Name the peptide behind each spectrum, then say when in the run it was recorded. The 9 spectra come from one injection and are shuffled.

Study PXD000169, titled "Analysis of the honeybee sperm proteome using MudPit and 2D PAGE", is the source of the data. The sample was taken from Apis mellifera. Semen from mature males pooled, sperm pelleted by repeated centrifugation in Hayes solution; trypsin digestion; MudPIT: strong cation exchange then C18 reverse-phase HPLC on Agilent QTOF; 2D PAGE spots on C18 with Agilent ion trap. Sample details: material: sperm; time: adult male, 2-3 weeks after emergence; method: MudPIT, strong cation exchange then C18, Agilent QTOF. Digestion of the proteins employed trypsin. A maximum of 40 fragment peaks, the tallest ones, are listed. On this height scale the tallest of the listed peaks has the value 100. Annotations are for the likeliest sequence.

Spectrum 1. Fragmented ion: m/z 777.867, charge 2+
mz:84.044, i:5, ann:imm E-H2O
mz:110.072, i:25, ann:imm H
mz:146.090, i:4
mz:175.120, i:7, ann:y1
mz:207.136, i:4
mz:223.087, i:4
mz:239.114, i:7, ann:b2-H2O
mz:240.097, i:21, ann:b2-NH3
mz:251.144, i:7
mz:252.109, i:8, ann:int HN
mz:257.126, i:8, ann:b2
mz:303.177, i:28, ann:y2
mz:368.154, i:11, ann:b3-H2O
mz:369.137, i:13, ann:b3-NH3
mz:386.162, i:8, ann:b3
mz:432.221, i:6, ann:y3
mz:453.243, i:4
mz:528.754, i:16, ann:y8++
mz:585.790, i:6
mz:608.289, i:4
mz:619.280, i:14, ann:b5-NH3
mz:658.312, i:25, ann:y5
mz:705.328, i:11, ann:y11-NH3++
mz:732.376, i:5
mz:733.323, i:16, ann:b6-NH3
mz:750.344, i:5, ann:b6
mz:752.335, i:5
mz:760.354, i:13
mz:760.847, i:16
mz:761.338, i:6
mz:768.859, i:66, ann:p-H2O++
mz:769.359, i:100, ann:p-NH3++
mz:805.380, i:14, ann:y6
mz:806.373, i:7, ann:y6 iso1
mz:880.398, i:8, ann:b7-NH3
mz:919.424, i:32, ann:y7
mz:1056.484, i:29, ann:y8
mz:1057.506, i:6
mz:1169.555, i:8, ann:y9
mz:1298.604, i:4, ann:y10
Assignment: QQELHNFPEEQR
Certainty: 99%
Eluted at 7.1 min

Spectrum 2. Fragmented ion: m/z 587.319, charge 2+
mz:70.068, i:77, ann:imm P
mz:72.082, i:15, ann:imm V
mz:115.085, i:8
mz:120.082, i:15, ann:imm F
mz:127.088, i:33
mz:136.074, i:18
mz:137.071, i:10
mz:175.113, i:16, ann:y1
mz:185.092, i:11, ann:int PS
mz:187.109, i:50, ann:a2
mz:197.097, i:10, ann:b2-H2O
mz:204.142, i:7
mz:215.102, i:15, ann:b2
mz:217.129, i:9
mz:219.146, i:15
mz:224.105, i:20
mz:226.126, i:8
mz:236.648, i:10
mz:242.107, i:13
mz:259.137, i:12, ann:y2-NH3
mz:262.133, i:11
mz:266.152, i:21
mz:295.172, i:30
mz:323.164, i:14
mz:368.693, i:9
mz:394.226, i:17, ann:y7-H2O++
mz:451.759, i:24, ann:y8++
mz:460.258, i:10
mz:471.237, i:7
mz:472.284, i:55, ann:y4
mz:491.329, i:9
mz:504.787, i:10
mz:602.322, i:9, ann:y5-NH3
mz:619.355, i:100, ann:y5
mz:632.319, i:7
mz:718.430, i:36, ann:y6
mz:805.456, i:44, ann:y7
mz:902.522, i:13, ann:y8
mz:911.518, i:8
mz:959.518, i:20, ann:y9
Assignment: DVGPSVFPVTR
Certainty: 99%
Eluted at 17.2 min

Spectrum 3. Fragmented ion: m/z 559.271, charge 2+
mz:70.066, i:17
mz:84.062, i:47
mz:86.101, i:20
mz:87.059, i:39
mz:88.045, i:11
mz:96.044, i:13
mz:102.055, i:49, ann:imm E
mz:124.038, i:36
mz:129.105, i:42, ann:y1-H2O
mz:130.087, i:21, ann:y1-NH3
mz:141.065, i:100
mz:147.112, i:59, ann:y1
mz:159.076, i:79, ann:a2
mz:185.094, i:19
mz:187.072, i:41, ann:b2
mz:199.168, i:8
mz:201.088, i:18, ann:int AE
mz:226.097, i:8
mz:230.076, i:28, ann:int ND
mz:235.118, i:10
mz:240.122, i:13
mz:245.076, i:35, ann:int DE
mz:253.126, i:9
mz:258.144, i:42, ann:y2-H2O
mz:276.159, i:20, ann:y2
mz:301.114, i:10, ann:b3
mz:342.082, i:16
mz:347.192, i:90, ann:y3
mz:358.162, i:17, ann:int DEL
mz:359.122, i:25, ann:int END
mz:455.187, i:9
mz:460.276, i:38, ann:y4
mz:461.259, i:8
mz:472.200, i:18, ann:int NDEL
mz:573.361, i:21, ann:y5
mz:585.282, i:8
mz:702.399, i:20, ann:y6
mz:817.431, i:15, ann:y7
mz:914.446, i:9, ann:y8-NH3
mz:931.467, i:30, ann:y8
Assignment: GENDELIAEK
Certainty: 99%
Eluted at 7.0 min

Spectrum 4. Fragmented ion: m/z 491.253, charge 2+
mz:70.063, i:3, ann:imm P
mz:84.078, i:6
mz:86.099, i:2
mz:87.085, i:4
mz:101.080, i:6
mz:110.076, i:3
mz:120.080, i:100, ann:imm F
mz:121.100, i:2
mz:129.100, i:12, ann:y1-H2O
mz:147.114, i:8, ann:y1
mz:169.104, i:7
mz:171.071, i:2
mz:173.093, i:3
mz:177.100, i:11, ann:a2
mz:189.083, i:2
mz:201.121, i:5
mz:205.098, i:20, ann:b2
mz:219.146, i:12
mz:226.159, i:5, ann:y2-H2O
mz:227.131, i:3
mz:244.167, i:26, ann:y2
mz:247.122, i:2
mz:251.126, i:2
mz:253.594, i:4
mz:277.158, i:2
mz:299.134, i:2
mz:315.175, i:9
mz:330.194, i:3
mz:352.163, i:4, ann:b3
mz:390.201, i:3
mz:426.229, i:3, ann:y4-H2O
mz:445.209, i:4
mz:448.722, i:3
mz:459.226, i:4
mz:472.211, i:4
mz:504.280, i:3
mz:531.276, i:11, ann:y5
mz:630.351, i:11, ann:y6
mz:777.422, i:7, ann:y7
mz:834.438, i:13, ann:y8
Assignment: FGFVSEAPK
Certainty: 99%
Eluted at 14.4 min

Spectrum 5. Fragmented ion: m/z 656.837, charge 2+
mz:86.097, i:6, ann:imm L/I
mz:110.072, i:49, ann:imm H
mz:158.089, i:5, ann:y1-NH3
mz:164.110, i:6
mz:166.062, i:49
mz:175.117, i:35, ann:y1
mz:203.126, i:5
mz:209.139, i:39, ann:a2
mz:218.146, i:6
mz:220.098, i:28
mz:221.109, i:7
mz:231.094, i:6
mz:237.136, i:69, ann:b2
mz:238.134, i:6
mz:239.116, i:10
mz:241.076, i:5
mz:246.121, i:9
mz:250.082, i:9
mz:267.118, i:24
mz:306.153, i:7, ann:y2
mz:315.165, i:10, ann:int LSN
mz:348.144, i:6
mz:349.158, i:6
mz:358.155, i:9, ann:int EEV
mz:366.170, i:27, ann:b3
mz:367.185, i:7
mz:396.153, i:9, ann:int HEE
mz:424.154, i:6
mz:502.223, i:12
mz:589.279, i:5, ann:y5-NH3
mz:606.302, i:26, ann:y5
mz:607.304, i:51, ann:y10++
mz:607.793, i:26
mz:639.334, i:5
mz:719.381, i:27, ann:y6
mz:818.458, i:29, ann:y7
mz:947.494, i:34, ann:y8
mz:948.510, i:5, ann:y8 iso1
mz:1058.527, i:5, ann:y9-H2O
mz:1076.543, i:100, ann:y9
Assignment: VHEEVLSNVMR
Certainty: 99%
Eluted at 13.3 min

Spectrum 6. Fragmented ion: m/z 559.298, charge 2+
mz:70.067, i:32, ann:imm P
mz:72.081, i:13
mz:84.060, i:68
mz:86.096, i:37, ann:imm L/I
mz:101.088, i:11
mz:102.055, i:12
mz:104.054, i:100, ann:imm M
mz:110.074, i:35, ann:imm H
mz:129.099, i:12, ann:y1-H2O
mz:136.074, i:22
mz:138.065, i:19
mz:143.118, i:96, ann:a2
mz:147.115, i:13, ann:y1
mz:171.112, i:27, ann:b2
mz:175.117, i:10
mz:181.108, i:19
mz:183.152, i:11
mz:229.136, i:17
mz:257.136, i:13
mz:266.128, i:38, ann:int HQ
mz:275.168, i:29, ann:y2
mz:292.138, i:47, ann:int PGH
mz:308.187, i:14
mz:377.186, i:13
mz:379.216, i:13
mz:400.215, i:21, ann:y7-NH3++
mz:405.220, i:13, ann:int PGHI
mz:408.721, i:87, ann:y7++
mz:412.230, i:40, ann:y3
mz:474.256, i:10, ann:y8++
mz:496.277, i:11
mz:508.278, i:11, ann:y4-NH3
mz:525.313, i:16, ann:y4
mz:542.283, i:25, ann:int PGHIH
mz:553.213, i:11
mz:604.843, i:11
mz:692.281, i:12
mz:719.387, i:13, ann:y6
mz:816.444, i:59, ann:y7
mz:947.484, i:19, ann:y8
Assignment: GIMPGHIHQK
Certainty: 99%
Eluted at 7.0 min

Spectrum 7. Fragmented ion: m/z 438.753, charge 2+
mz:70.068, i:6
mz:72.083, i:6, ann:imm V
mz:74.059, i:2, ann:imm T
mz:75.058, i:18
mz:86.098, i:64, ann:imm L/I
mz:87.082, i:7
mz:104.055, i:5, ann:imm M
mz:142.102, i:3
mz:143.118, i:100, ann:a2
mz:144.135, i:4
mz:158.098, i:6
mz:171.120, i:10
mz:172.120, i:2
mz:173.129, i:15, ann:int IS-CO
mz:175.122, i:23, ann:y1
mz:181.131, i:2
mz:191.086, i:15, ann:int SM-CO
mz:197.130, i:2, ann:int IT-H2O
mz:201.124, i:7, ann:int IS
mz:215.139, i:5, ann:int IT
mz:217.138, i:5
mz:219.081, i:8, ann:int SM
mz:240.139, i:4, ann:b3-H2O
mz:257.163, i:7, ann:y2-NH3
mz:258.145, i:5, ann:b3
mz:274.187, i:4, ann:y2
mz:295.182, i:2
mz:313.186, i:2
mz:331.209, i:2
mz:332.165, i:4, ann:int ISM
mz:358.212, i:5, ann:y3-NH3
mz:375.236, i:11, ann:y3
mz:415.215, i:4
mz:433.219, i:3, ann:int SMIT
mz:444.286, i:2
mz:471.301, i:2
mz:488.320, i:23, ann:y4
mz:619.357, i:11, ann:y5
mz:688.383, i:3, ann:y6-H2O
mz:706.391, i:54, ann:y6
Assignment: GISMITVR
Certainty: 99%
Eluted at 12.5 min

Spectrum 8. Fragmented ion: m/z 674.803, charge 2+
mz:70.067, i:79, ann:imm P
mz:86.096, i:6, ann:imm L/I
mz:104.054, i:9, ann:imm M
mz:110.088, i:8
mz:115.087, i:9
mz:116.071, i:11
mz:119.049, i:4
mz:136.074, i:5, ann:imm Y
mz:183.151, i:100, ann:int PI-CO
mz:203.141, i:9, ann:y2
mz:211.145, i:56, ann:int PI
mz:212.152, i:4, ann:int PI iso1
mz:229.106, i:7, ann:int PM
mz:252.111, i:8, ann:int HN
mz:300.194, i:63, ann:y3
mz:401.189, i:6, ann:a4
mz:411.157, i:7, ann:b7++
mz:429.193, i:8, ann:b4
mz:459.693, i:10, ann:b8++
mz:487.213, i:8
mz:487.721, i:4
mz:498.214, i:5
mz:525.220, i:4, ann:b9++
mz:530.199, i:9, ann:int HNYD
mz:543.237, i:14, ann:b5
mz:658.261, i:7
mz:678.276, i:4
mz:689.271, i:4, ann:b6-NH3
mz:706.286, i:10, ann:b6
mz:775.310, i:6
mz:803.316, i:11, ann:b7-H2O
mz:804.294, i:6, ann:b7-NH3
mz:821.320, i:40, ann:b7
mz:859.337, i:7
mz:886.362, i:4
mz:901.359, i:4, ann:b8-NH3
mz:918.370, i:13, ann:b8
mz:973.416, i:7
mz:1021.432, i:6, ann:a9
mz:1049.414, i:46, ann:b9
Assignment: YGAHNYDPMPIA
Certainty: 99%
Eluted at 13.9 min

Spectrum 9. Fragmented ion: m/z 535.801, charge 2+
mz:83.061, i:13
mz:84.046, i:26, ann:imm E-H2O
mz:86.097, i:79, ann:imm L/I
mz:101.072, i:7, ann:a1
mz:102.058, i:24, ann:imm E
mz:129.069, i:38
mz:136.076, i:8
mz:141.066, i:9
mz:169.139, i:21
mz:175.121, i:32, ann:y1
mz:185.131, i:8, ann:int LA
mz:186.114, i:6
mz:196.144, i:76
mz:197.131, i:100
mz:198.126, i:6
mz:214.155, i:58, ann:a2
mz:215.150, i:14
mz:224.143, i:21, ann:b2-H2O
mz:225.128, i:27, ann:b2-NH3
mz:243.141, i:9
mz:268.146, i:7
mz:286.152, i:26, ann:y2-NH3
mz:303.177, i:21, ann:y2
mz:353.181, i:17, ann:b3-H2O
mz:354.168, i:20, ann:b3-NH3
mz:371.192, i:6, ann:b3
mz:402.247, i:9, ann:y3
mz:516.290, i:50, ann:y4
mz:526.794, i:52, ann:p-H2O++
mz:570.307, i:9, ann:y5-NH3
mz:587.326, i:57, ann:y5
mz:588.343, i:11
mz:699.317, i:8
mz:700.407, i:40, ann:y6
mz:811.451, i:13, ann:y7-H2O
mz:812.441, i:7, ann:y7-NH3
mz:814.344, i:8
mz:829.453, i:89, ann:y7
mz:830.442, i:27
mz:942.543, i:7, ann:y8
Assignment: QIELANVQR
Certainty: 99%
Eluted at 9.0 min